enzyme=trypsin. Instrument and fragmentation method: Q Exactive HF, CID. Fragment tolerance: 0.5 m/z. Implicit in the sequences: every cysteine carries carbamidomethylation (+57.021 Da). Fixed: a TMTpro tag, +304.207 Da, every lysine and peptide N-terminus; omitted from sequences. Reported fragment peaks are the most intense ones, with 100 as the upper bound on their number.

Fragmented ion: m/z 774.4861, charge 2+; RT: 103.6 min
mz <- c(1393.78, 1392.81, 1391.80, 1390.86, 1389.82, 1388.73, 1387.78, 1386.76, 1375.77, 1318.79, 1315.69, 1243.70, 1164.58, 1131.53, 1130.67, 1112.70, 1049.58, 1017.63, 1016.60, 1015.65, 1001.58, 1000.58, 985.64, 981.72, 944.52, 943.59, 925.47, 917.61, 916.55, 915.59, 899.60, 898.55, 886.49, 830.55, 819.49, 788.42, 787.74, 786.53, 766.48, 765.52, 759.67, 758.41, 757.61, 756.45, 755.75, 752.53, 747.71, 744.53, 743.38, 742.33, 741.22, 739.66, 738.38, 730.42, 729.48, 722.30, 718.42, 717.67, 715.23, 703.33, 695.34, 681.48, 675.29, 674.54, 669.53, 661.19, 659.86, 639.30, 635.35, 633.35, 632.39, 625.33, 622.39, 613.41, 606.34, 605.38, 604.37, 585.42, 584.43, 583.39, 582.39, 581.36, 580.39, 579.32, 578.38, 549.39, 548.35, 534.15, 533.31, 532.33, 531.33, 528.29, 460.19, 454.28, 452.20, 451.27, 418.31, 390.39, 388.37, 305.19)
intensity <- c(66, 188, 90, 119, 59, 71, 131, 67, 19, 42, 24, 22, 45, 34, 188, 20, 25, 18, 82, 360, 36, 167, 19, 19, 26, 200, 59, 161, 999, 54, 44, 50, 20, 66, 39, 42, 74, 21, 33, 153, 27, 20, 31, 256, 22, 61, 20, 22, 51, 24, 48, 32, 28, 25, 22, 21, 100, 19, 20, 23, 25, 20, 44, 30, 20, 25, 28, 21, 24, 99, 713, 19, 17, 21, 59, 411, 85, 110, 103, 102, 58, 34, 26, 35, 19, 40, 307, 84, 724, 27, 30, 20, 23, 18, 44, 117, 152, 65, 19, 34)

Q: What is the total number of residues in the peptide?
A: The peptide has 9 residues.

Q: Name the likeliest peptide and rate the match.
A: IDVPTLGPK (near certain, 99%)

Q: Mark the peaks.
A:
916.55,y(6)
533.31,b(2)
632.39,b(3)
605.38,y(3)
1015.65,y(7)
548.35,y(2)
943.59,b(6)
1130.67,y(8)
1000.58,b(7)
917.61,y(6)+i
765.52,precursor-18^2
418.31,b(1)
451.27,y(1)
718.42,y(4)
633.35,b(3)+i
604.37,a(3)
534.15,b(2)+i
1016.60,y(7)+i
830.55,b(5)
390.39,a(1)
925.47,b(6)-18
606.34,y(3)+i
915.59,a(6)
898.55,y(6)-18
452.20,y(1)+i
549.39,y(2)+i
819.49,y(5)
1001.58,b(7)+i
1131.53,y(8)+i
531.33,y(2)-17
944.52,b(6)+i
729.48,b(4)
1112.70,y(8)-18

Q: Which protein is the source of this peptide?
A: Protein-glutamine gamma-glutamyltransferase E (TGM3, Q08188), residues 644 to 652.

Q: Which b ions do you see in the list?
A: b1, b2, b3, b4, b5, b6 and b7.

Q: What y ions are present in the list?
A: y1, y2, y3, y4, y5, y6, y7 and y8.